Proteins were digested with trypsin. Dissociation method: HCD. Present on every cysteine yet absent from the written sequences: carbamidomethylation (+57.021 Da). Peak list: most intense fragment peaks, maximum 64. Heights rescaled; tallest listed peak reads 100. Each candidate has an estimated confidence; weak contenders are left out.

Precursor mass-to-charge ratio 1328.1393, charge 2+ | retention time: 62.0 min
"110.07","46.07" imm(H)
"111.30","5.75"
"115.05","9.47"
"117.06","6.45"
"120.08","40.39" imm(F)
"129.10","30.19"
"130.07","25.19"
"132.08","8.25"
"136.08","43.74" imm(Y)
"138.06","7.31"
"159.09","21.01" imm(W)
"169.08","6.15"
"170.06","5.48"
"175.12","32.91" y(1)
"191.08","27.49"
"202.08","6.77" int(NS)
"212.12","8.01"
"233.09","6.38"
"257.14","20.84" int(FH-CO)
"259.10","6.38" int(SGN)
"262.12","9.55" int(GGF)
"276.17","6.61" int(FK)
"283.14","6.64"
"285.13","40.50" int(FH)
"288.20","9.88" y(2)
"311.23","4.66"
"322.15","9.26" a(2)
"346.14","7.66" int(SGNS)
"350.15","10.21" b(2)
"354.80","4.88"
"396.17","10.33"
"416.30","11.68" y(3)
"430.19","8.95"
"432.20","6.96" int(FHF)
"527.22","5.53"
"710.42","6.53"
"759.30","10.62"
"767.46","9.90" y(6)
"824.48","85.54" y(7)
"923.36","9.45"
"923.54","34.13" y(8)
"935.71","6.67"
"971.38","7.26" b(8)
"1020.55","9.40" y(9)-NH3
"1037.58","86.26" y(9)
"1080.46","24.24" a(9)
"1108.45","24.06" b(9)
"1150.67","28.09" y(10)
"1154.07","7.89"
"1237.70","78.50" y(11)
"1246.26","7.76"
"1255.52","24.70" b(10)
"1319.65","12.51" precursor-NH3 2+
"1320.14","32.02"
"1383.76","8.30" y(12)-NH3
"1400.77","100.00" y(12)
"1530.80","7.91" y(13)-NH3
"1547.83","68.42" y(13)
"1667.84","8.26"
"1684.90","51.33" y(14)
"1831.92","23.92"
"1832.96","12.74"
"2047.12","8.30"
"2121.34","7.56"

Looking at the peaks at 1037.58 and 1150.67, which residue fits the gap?
Peak-to-peak difference 113.09; matches leucine or isoleucine (L/I), residue mass 113.08.

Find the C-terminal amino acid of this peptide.
Residue: arginine (R).

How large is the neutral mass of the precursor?
(m/z − 1.00728) × 2 = 2654.264 Da.

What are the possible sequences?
{"YWSGNSEFHFYSINVGGFFKLR": 0.99}